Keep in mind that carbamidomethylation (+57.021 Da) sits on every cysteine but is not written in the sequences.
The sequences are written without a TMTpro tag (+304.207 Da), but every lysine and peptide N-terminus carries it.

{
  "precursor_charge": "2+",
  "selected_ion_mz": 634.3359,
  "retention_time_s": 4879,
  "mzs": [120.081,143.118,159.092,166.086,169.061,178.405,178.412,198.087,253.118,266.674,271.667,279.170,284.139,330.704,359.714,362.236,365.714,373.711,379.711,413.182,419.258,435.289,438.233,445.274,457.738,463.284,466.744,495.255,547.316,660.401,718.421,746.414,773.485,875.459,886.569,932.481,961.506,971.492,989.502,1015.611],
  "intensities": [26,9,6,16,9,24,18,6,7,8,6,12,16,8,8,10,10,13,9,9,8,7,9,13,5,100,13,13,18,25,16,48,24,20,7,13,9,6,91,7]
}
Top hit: GTPWEGGLF
How sure: 99%
PTMs: only the fixed ones | Formula: C54[13C]7H87N11[15N]2O16 | Calculated mass: 1266.6569 Da | Precursor mass error: +0.3 ppm | Matched intensity: 62% | From protein: SUMO-conjugating enzyme UBC9 (UBE2I, P63279) | Protein positions: 50-58 | Measured neutral mass: 1266.657 Da | Cleavage: one end was not made by the enzyme
Assigned peaks:
120.081 → immonium F
159.092 → immonium W
166.086 → y1
279.170 → y2
284.139 → internal-PW
362.236 → b1
413.182 → internal-PWE
435.289 → a2
445.274 → b2-18
463.284 → b2
718.421 → a4
746.414 → b4
875.459 → b5
932.481 → b6
961.506 → a7
971.492 → b7-18
989.502 → b7

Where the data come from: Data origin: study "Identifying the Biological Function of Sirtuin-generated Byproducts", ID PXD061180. Origin (species): Homo sapiens. Experimental condition: strain: HCT116; material: cell lysate; extract: soluble fraction after 48-58 °C heat gradient; multiplexed treatments: water control, O-acetyl-ADP-ribose, ADP-ribose, nicotinamide, NAD, AMP (1 mM each). Enzyme used for proteolysis: trypsin. Instrument: Orbitrap Fusion Lumos; fragmentation: HCD.